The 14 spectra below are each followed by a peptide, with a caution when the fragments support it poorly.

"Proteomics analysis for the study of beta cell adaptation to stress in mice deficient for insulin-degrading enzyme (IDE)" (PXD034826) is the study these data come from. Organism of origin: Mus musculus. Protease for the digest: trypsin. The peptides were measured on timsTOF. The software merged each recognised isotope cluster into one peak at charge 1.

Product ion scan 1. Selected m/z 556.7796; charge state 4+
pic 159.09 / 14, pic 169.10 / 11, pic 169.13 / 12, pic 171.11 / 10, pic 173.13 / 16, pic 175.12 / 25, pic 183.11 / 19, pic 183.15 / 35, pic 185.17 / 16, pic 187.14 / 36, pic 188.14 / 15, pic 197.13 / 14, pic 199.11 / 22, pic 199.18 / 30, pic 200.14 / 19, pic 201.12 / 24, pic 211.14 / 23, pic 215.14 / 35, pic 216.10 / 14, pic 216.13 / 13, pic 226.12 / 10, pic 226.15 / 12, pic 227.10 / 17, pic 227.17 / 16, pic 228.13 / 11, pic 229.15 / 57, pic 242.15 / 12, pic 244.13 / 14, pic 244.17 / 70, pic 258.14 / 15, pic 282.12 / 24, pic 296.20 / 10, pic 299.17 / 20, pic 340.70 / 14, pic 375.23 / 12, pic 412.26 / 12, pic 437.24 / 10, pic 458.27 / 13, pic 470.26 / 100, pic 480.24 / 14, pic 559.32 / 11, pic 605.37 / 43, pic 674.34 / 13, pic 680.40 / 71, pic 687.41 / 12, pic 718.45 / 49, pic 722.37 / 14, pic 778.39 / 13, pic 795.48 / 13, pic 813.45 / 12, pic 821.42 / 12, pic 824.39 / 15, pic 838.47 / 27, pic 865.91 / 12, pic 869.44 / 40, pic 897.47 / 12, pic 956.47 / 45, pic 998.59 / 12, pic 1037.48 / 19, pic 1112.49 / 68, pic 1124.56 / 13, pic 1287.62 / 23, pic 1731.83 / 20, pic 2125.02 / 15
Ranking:
* VGSHITGGDIYGIVNENSLIK plus a calcium ion in place of two protons (+37.947 Da), site not determined: 0.35
Peak labels: 187.14 -> y3^2; 1287.62 -> y11; 824.39 -> b9; 2125.02 -> y20; 244.13 -> b3; 216.13 -> a3; 1124.56 -> y10; 865.91 -> y16^2; 226.12 -> b3-H2O

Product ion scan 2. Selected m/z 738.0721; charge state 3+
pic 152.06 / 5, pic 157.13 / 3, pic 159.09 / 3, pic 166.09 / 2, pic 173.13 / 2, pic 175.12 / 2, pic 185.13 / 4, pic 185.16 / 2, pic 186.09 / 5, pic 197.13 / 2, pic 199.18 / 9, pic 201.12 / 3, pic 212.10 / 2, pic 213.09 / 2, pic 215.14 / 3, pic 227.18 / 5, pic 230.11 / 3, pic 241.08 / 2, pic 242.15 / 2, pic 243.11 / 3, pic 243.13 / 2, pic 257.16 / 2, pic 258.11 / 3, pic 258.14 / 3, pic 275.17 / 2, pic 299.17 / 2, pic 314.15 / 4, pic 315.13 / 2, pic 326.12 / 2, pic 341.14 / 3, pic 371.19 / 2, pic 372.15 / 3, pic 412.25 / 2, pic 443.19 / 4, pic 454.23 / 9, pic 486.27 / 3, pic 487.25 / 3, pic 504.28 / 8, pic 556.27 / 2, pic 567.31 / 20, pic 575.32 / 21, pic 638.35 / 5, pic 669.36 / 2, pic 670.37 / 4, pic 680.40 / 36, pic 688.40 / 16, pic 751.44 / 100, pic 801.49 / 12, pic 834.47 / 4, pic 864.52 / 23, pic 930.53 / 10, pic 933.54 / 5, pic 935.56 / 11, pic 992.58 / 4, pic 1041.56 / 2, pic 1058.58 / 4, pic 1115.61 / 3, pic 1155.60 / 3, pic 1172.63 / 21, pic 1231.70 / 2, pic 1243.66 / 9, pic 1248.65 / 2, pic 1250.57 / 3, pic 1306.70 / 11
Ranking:
* (+57.02)-MADAIILAIAGGQELLAQTQK: 0.65
Peak labels: 1172.63 -> y11; 575.32 -> y5; 688.40 -> y6; 801.49 -> y7; 930.53 -> y8; 1243.66 -> y12; 504.28 -> y4; 186.09 -> internal AGG; 1058.58 -> y9; 314.15 -> internal AGGQ; 1115.61 -> y10; 487.25 -> y4-NH3; 258.11 -> internal ADA; 243.11 -> internal GGQ; 258.14 -> y2-NH3; 1155.60 -> y11-NH3; 372.15 -> internal GGQE; 486.27 -> y4-H2O; 275.17 -> y2; 371.19 -> internal QEL; 315.13 -> internal GQE; 242.15 -> internal IAG; 257.16 -> y2-H2O; 1041.56 -> y9-NH3; 299.17 -> internal IAGG

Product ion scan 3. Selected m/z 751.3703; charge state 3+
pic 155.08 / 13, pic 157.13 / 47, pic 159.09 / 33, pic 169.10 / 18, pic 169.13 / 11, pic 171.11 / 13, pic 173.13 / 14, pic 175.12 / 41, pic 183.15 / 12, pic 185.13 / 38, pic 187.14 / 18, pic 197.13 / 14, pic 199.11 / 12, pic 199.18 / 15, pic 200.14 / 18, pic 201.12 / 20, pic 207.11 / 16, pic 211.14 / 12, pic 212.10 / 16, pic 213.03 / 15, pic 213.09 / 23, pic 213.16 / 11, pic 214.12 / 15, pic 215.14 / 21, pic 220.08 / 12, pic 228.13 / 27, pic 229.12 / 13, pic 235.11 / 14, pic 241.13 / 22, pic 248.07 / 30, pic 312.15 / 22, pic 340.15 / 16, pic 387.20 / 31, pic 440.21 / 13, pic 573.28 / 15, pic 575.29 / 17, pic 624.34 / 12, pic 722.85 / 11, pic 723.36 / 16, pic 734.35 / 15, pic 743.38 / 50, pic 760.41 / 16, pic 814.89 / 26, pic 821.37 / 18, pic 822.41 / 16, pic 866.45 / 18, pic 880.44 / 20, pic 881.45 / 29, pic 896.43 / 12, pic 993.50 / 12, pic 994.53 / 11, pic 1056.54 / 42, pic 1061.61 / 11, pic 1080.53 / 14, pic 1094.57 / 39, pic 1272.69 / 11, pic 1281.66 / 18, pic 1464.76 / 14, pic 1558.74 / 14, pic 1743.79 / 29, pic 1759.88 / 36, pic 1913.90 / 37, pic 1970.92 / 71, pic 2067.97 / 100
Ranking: no reliable match

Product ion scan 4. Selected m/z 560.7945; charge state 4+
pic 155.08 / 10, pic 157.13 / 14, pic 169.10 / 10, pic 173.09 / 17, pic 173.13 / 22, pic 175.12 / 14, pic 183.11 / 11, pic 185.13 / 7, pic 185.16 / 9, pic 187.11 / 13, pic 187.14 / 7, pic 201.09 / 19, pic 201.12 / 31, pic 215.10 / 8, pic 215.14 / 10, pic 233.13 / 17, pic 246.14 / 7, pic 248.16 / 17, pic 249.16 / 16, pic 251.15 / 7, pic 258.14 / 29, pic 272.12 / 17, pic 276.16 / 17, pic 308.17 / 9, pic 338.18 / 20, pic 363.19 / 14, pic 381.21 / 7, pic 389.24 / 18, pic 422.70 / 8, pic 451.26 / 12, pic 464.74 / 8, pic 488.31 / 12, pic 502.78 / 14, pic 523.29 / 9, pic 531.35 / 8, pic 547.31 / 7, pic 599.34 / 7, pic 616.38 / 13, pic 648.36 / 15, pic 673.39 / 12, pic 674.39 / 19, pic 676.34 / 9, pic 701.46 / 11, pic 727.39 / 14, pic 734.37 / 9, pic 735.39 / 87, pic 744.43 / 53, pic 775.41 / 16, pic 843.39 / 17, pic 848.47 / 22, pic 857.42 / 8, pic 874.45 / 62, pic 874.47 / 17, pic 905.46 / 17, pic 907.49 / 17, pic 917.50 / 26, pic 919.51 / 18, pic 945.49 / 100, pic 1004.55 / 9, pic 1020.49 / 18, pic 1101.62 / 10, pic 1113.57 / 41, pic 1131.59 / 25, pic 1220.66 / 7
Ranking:
* LGHVVM(+57.02)GNNAVSPYQQVIEK: 0.25
Peak labels: 744.43 -> y6; 258.14 -> y2-H2O; 1131.59 -> b11-H2O; 389.24 -> y3; 276.16 -> y2; 907.49 -> y7; 727.39 -> y6-NH3; 502.78 -> y8^2; 616.38 -> y5; 488.31 -> y4; 1004.55 -> y8; 308.17 -> b3; 599.34 -> y5-NH3

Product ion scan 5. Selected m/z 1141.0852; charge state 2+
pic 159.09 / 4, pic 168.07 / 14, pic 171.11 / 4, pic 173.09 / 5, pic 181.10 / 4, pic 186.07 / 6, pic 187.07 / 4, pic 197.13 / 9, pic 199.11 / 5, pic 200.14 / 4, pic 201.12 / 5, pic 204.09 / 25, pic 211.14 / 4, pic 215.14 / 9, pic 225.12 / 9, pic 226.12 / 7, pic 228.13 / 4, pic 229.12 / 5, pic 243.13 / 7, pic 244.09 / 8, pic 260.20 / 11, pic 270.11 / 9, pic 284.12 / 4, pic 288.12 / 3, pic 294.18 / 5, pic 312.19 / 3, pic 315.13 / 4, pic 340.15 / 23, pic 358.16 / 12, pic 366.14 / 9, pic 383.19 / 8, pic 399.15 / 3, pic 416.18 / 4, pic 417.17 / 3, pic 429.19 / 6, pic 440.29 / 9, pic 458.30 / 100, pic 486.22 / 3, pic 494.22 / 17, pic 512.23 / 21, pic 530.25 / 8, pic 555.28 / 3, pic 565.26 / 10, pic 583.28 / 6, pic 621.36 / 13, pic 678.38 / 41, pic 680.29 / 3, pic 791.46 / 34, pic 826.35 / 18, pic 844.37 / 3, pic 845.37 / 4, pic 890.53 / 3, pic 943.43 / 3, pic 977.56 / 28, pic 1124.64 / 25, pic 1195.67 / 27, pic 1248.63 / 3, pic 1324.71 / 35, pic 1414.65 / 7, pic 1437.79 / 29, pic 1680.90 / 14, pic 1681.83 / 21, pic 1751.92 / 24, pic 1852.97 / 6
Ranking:
* ELDATANELEAFSVLGYPTLK: 0.99
Calculated mass: 2280.1525 Da
Bonds covered: 16 of 20
Organism: Mus musculus
Peak labels: 458.30 -> y4; 678.38 -> y6; 1324.71 -> y12; 791.46 -> y7; 1437.79 -> y13; 977.56 -> y9; 1195.67 -> y11; 1124.64 -> y10; 1751.92 -> y16; 340.15 -> b3-H2O; 512.23 -> b5-H2O; 826.35 -> b8-H2O; 1680.90 -> y15; 621.36 -> y5; 358.16 -> b3; 260.20 -> y2; 270.11 -> internal DAT-H2O; 440.29 -> y4-H2O; 215.14 -> a2; 225.12 -> b2-H2O; 530.25 -> b5; 244.09 -> internal NE; 243.13 -> b2; 1852.97 -> y17; 429.19 -> b4; 583.28 -> b6-H2O; 199.11 -> internal PT; 173.09 -> internal AT; 201.12 -> internal LD-CO; 229.12 -> internal LD; 181.10 -> internal PT-H2O; 171.11 -> internal LG; 416.18 -> internal TANE; 187.07 -> internal DA; 315.13 -> internal ANE; 890.53 -> y8; 844.37 -> b8; 486.22 -> internal NELE; 288.12 -> internal DAT

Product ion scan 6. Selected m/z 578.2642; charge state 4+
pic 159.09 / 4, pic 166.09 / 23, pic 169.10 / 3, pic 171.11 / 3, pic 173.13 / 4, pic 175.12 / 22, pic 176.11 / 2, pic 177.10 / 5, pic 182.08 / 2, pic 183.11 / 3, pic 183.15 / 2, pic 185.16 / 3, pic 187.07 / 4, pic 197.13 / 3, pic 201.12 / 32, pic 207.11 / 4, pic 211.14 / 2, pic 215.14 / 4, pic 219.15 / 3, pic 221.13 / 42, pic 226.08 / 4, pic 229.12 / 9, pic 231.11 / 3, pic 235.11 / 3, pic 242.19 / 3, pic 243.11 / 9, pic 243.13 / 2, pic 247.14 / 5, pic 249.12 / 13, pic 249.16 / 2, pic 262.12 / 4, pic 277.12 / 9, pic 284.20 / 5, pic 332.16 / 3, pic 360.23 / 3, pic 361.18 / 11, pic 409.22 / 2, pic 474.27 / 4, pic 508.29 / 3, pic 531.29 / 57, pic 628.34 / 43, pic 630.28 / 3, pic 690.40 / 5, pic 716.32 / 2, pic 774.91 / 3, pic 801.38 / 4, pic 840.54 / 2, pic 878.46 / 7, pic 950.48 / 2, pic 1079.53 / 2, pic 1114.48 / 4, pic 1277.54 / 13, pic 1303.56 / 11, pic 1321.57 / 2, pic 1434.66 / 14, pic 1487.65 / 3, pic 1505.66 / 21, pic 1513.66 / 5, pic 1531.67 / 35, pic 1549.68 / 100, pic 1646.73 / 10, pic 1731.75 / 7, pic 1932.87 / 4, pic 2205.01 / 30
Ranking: no reliable match

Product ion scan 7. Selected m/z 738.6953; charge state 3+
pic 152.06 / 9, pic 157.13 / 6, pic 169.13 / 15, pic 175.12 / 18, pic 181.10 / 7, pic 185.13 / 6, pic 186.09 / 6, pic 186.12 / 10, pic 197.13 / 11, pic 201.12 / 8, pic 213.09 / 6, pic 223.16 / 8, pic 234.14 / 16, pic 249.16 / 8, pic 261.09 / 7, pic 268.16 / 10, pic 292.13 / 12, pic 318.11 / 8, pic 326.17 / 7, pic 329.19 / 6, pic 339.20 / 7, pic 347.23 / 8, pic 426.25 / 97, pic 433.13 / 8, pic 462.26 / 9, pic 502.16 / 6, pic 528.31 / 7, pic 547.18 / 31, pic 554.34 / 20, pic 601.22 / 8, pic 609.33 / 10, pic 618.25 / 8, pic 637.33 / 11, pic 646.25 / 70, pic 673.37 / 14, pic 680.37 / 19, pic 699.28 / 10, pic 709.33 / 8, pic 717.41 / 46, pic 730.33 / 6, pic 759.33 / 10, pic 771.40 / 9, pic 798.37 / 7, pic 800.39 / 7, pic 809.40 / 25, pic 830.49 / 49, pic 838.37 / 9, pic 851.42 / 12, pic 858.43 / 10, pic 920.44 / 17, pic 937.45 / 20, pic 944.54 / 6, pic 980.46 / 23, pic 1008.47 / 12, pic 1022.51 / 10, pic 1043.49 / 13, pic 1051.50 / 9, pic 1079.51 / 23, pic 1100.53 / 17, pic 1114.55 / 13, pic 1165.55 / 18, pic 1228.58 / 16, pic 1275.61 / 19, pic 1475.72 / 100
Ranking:
* (+57.02)-KQTIENSQGAYQEAFDISK: 0.50
* K(+57.02)QTIENSQGAYQEAFDISK: 0.20
Peak labels for the first candidate: 809.40 -> y7; 680.37 -> y6; 920.44 -> y8-NH3; 1100.53 -> y9; 234.14 -> y2; 1228.58 -> y11; 1114.55 -> b10; 186.12 -> b1; 609.33 -> y5; 858.43 -> b7; 462.26 -> y4; 771.40 -> b6; 347.23 -> y3; 528.31 -> b4

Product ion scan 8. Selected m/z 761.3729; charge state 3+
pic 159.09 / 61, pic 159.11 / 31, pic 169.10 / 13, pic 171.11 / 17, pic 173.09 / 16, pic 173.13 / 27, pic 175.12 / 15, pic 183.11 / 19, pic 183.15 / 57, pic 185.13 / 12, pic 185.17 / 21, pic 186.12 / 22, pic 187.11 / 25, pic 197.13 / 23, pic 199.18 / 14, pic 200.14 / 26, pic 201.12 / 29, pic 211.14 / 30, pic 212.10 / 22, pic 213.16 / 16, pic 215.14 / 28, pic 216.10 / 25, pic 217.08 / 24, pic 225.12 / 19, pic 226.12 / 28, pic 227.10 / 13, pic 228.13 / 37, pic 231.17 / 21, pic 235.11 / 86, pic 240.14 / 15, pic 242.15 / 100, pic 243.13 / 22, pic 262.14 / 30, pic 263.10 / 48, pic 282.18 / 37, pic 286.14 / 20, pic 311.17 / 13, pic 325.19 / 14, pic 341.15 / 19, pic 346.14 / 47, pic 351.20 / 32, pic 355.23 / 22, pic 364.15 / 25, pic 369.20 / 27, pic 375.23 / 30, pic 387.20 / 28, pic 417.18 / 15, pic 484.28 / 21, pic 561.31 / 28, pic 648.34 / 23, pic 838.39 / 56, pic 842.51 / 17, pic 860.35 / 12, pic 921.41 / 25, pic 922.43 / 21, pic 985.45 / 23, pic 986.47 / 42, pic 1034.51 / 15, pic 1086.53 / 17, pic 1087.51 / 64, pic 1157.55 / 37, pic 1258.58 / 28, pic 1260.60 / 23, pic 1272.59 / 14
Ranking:
* LQLEYC(+57.02)NLTATSC(+57.02)EPLASVL: 0.85
Calculated mass: 2281.0970 Da
Bonds covered: 6 of 19
Organism: Mus musculus
Peak labels: 242.15 -> b2; 921.41 -> b7; 355.23 -> b3; 484.28 -> b4; 231.17 -> y2; 225.12 -> b2-NH3; 213.16 -> y2-H2O; 1034.51 -> b8

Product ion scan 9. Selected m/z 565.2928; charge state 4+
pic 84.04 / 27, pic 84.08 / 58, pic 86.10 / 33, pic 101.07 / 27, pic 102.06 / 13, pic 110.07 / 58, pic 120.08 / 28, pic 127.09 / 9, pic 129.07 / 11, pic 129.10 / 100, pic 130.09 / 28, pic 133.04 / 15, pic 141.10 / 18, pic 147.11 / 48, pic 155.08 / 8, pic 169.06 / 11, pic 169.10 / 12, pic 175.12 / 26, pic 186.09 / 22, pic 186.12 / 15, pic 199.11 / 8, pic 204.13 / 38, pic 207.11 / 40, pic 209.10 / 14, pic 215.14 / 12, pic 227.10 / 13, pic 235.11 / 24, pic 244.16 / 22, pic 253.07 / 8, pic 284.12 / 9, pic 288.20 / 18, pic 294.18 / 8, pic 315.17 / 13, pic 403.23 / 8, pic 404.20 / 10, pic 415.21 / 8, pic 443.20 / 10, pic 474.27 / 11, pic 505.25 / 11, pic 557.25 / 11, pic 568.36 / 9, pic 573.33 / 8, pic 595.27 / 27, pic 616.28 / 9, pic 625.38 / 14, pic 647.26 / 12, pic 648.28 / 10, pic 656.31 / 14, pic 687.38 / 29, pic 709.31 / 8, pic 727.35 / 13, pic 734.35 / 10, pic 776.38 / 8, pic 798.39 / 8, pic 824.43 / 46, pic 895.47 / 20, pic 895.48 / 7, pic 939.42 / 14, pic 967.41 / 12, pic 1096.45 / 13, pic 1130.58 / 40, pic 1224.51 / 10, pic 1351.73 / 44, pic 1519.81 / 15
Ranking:
* GQAGPEGAAPAPEEDKKPK(+57.02)PAR: 0.15
* GQAGPEGAAPAPEEDK(+57.02)KPKPAR: 0.05
* GQAGPEGAAPAPEEDKK(+57.02)PKPAR: 0.05
Peak labels for the first candidate: 84.08 -> imm K-NH3; 1351.73 -> y11; 101.07 -> imm Q; 84.04 -> imm E-H2O; 175.12 -> y1; 186.09 -> b2; 1519.81 -> y13; 625.38 -> y5; 102.06 -> imm E; 169.06 -> b2-NH3

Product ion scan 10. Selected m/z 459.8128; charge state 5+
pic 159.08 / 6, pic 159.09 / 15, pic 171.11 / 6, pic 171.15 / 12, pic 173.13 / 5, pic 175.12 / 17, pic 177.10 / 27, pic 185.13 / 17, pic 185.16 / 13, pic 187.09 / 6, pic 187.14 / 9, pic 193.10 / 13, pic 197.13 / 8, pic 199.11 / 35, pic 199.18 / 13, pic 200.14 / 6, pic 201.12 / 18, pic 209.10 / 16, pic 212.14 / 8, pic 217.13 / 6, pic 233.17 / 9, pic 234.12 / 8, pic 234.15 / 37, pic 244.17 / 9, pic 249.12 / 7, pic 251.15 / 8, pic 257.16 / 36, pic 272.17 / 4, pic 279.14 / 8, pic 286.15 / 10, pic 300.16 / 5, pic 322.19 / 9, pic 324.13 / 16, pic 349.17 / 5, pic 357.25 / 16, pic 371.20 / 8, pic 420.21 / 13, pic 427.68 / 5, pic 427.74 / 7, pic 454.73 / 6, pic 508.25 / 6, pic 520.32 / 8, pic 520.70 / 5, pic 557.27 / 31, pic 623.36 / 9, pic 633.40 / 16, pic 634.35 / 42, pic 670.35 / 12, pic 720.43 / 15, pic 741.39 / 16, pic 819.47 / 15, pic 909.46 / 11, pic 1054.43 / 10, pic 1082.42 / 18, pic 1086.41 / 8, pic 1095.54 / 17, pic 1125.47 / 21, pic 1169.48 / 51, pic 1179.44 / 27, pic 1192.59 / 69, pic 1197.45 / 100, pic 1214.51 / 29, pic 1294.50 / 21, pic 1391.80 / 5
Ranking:
* AHFSISNSAEDPFIAIHADSK plus a calcium ion in place of two protons (+37.947 Da), site not determined: 0.90
Peak labels: 1197.45 -> b11; 234.15 -> y2; 557.27 -> y5; 1179.44 -> b11-H2O; 1294.50 -> b12; 1082.42 -> b10; 209.10 -> b2; 324.13 -> internal HAD; 741.39 -> y7; 420.21 -> y4; 670.35 -> y6; 1054.43 -> a10; 322.19 -> internal AIH; 371.20 -> y7^2; 279.14 -> y5^2; 427.74 -> y8^2; 349.17 -> y3

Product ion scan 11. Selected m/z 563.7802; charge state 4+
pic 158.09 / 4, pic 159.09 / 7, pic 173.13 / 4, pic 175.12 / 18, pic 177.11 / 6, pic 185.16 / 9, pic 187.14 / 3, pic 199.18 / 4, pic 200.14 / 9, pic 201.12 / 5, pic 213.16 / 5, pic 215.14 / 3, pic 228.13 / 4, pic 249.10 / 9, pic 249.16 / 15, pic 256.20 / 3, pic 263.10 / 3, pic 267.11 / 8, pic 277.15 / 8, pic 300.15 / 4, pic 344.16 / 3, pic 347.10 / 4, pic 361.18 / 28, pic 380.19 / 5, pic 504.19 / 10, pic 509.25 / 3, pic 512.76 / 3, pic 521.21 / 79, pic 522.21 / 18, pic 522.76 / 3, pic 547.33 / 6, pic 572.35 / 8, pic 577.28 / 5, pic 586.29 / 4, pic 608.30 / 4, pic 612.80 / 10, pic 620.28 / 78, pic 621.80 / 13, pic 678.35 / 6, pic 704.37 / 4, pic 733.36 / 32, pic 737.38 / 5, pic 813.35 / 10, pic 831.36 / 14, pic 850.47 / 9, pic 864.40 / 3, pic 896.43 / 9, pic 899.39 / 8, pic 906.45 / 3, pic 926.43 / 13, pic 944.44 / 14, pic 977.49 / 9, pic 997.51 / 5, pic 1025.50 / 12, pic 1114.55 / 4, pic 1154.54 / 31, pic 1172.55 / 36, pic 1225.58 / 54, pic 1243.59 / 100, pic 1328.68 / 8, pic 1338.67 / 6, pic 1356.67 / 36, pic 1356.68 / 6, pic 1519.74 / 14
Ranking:
* Q(+0.98)HLC(+57.02)GPHLVEALYLVC(+57.02)GER: 0.99
Calculated mass: 2251.0878 Da
Bonds covered: 12 of 18
Organism: Mus musculus
Peak labels: 1243.59 -> b11; 521.21 -> y4; 620.28 -> y5; 1225.58 -> b11-H2O; 1356.67 -> b12; 1172.55 -> b10; 733.36 -> y6; 1154.54 -> b10-H2O; 361.18 -> y3; 175.12 -> y1; 249.16 -> internal LY-CO; 831.36 -> b7; 944.44 -> b8; 1519.74 -> b13; 926.43 -> b8-H2O; 1025.50 -> b9-H2O; 504.19 -> y4-NH3; 813.35 -> b7-H2O; 896.43 -> y7; 249.10 -> b2-H2O; 185.16 -> internal LV-CO; 1328.68 -> a12; 277.15 -> internal LY; 267.11 -> b2; 1338.67 -> b12-H2O; 213.16 -> internal LV; 380.19 -> b3; 158.09 -> y1-NH3; 300.15 -> internal VEA; 347.10 -> internal C(+57.02)GE; 344.16 -> y3-NH3

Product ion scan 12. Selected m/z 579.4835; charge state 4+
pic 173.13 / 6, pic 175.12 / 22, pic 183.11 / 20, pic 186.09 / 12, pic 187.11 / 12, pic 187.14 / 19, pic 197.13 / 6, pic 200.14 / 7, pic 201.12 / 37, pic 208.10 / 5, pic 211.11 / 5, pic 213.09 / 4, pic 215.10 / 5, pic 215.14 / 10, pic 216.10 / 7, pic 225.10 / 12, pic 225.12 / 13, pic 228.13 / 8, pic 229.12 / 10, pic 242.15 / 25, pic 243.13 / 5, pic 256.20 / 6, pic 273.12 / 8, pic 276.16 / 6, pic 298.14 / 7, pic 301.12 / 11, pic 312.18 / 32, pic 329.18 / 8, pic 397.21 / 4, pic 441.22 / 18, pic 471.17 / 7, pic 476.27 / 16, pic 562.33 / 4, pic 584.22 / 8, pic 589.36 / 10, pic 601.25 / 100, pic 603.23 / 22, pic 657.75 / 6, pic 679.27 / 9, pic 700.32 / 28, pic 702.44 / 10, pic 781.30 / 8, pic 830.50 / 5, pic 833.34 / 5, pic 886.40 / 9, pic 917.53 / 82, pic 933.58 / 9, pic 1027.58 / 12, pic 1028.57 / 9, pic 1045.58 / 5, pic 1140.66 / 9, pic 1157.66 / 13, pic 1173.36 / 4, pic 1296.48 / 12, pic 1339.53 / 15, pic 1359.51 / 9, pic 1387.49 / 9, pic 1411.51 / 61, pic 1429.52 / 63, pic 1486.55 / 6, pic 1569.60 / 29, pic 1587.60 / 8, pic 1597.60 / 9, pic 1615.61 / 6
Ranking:
* EVTINADTTC(+57.02)GNDWVC(+57.02)EHR with a calcium ion in place of two protons (+37.947 Da) (unlocalised): 0.40
Peak labels: 601.25 -> y4; 1429.52 -> b13; 1411.51 -> b13-H2O; 201.12 -> a2; 312.18 -> y2; 700.32 -> y5; 175.12 -> y1; 187.14 -> internal TI-CO; 441.22 -> y3; 186.09 -> internal NA; 1296.48 -> b12-H2O; 215.14 -> internal TI; 229.12 -> b2; 886.40 -> y6; 1597.60 -> b14-H2O; 1587.60 -> a14; 329.18 -> internal TIN; 228.13 -> internal IN; 584.22 -> y4-NH3; 781.30 -> b7; 200.14 -> internal IN-CO; 657.75 -> y10-H2O^2; 197.13 -> internal TI-H2O; 1615.61 -> b14; 211.11 -> b2-H2O

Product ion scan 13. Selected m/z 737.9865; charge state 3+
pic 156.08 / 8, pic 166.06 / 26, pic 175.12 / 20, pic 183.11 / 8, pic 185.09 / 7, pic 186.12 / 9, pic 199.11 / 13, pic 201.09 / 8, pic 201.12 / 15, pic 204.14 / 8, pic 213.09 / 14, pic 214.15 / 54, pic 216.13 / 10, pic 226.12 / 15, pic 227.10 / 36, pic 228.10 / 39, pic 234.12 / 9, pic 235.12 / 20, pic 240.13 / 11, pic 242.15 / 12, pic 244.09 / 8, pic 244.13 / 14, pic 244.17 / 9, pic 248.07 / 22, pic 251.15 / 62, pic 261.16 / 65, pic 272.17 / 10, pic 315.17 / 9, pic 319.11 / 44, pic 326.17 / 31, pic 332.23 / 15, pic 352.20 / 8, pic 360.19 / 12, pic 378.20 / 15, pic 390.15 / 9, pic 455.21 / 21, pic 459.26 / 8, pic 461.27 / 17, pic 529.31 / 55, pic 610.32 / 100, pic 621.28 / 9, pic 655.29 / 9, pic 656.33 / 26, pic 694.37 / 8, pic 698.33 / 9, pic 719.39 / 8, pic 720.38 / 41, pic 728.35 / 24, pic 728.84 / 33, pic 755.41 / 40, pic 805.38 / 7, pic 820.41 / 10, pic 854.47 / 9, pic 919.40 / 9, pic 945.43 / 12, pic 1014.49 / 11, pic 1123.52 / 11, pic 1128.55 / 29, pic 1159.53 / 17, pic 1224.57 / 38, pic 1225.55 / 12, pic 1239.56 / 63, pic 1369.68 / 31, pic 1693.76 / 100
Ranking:
* SC(+57.02)AAEPEVEPEAHEGDGDKK(+57.02): 0.35
* SC(+57.02)AAEPEVEPEAHEGDGDK(+57.02)K: 0.05
Peak labels for the first candidate: 1693.76 -> y15; 1239.56 -> y11; 319.11 -> b3; 248.07 -> b2; 332.23 -> y2; 244.13 -> y4-NH3^2; 186.12 -> y1-H2O; 390.15 -> b4; 204.14 -> y1; 805.38 -> y7

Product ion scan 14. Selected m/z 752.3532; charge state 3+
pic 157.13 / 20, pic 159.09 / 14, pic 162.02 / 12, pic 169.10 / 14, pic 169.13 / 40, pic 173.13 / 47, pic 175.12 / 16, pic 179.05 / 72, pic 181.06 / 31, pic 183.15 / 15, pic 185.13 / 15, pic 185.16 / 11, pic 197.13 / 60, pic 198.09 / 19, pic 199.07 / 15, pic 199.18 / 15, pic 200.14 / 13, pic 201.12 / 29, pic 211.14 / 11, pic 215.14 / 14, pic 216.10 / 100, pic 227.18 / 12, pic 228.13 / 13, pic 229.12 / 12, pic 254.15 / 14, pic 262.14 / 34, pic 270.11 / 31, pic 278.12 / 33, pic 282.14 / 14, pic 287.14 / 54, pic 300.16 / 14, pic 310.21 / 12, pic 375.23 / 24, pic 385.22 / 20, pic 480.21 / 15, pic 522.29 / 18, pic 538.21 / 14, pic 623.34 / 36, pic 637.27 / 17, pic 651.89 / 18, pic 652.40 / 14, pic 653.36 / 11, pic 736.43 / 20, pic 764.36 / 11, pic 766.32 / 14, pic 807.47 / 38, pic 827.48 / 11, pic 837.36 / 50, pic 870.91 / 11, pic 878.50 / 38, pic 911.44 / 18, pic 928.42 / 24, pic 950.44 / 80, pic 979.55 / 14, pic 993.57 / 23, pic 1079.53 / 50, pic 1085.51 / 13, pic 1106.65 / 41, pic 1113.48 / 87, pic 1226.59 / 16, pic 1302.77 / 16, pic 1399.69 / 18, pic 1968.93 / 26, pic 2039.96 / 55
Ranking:
* SQALDAFDGADYTAAITFLDK with a sodium ion in place of a proton (+21.982 Da); the site is not settled: 0.90
Organism: Mus musculus
Peak labels: 216.10 -> b2; 2039.96 -> y19; 287.14 -> b3; 878.50 -> y8; 807.47 -> y7; 623.34 -> y5; 262.14 -> y2; 270.11 -> b3-NH3; 1968.93 -> y18; 375.23 -> y3; 928.42 -> y17^2; 736.43 -> y6; 198.09 -> b2-H2O; 522.29 -> y4; 199.07 -> b2-NH3; 979.55 -> y9; 300.16 -> internal ALD; 870.91 -> y16^2